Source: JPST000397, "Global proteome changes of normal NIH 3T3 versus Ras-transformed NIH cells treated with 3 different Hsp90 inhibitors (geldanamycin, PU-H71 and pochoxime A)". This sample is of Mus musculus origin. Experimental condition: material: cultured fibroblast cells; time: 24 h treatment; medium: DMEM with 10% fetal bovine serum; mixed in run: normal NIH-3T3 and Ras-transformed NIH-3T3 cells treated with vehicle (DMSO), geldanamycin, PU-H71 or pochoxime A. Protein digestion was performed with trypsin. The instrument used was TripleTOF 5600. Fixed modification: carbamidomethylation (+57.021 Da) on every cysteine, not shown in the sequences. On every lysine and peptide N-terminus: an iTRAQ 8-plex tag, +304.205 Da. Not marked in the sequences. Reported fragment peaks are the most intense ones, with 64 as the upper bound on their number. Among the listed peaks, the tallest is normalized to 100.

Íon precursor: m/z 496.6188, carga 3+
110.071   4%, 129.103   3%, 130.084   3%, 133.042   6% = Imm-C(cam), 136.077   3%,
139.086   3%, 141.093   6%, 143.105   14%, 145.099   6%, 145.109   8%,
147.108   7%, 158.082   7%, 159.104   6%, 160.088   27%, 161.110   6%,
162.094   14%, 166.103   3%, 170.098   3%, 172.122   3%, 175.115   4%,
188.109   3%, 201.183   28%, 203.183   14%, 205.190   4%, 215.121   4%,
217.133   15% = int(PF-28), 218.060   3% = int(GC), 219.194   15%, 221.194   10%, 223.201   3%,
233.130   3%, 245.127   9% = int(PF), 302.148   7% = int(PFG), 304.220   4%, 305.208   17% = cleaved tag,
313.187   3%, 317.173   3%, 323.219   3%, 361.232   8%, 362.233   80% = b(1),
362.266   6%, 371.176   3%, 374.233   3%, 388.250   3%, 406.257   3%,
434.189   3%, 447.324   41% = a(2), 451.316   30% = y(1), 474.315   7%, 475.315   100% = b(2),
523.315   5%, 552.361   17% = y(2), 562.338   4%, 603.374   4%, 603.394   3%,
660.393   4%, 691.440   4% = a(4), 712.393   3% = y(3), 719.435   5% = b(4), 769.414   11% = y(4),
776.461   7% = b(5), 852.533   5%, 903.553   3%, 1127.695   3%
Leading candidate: GLPFGCTK
How sure: very high, 99%
Monoisotopic mass: 1486.8427 Da; Bonds covered: 6 of 7; Protein: Heterogeneous nuclear ribonucleoprotein F (Hnrnpf, Q9Z2X1); Residues: 117-124; Order not fixed by the main ion series: P3-F4